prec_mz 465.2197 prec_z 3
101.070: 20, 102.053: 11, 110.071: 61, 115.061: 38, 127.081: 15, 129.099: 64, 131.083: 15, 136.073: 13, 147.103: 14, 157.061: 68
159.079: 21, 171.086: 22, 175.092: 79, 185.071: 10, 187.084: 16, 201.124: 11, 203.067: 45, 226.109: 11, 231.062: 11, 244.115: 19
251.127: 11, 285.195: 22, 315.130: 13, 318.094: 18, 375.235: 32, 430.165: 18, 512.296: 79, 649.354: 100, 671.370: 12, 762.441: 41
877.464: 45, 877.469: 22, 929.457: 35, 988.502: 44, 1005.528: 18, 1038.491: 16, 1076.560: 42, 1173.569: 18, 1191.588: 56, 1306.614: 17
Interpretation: SDDAQDIHHSIR [99%]
Modifications: none | Precursor error: -0.7 ppm | Explained intensity: 55% | Bonds covered: 9 of 11 | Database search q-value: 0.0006 | Measured neutral mass: 1392.637 Da
Fragment matches:
y3 +SIR: 375.24
y4 +H: 512.30
y5 +H: 649.35
y6 +I: 762.44
y7 +D: 877.46
y8 +Q: 1005.53
y9 +A: 1076.56
y10 +D: 1191.59
y11 +D: 1306.61
b2 +SD: 203.07
b3 +D: 318.09
y8-NH3: 988.50
y10-H2O: 1173.57
int SI: 201.12
int DD: 231.06
int DAQ: 315.13
immonium Q: 101.07
immonium H: 110.07

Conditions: Proteins were proteolysed with trypsin.